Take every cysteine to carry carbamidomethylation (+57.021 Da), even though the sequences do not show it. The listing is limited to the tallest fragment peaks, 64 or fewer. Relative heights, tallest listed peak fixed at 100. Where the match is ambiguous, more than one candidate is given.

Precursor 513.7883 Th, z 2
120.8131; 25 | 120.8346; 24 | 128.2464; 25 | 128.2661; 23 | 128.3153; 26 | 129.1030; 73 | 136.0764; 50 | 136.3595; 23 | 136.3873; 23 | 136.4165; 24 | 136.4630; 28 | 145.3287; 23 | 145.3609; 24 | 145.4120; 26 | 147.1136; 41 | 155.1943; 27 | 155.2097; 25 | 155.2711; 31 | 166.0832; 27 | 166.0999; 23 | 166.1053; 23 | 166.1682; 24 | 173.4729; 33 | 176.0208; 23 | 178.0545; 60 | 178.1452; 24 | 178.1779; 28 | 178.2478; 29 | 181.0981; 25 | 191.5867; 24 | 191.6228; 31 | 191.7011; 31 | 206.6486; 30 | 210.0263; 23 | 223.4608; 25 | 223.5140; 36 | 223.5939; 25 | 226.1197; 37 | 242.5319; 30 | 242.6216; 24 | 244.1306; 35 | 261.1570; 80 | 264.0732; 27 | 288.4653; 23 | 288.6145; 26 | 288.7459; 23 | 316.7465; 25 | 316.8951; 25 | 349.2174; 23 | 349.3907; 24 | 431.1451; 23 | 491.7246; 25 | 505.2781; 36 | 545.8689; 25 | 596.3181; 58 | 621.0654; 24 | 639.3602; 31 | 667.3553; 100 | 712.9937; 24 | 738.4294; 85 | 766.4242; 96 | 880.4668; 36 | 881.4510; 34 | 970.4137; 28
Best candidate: REVPNAVNK (prob. 95%)
Modifications: none
Calculated mass: 1025.5618 Da
Mass error: +0.2 ppm
Explained intensity: 32%
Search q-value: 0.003
Protein match: Small ribosomal subunit protein uS5 (rpsE, Q1Q159)
Location: 53-61
Organism: Kuenenia stuttgartiensis
Neutral mass: 1025.562 Da
Specificity: one end was not made by the enzyme
Residues the ladder does not order: R1-N5
Fragment annotation: {"y1-H2O": 129.10, "y1": 147.11, "y2-NH3": 244.13, "y2": 261.16, "parent-NH3(2+)": 505.28, "b5": 596.32, "a6": 639.36, "b6": 667.36, "a7": 738.43, "b7": 766.42, "b8": 880.47}

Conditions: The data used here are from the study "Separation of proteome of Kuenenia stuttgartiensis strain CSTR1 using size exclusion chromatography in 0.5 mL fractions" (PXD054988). The sample was prepared from Candidatus Kuenenia stuttgartensis. Sample details: run type: fraction series; strain: CSTR1; material: cell extract; extract: size exclusion fraction F3 (0.5 mL); fraction: F3. The digestion used trypsin. Acquisition details: instrument Orbitrap Fusion, fragmentation HCD.